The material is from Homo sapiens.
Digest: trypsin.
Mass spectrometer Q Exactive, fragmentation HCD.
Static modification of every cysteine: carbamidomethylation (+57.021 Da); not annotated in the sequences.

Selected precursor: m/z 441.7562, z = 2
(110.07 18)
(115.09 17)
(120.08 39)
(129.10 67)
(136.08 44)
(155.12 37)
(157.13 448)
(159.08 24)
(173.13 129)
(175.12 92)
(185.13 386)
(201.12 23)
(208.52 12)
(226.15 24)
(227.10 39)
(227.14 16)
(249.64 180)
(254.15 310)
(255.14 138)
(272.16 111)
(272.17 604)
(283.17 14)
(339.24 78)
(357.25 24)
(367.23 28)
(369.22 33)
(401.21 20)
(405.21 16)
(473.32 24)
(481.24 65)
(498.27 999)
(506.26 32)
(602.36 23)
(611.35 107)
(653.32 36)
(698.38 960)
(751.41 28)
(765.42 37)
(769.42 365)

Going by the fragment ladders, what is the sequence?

A neutral mass of 881.498 Da follows from the precursor at m/z 441.7562 with charge 2+.

y ions in order from the C-terminus, measured from water plus a proton (19.018):
y1 175.12: +156.10 = R
y2 272.17: +97.05 = P
y3 401.21: +129.04 = E
y4 498.27: +97.06 = P
y6 698.38: +200.11 = a gap, perhaps L/I + S, or T + V
y7 769.42: +71.04 = A
Beyond the last y ion, up to the whole peptide (MH+): 113.09 = L/I

b ladder as read from the N-terminus, with a proton (1.007) as the base:
b2 185.13: +184.12 = a gap, perhaps A + L/I
b3 272.16: +87.03 = S

From b 272.16, y 498.27 and the neutral mass: 113.08 = L/I

Spectrum assigned to LASLPEPR (calc. 881.497 Da). The mass differences alone cannot distinguish L from I.

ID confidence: 99%
Labelled peaks: a_2 157.13, int. AS 159.08, int. SL-CO 173.13, y_1 175.12, b_2 185.13, int. SL 201.12, int. PE 227.10, y_4++ 249.64, b_3-H2O 254.15, y_2-NH3 255.14, b_3 272.16, y_2 272.17, b_4-H2O 367.23, y_3 401.21, y_4-NH3 481.24, y_4 498.27, y_6 698.38, y_7-H2O 751.41, y_7 769.42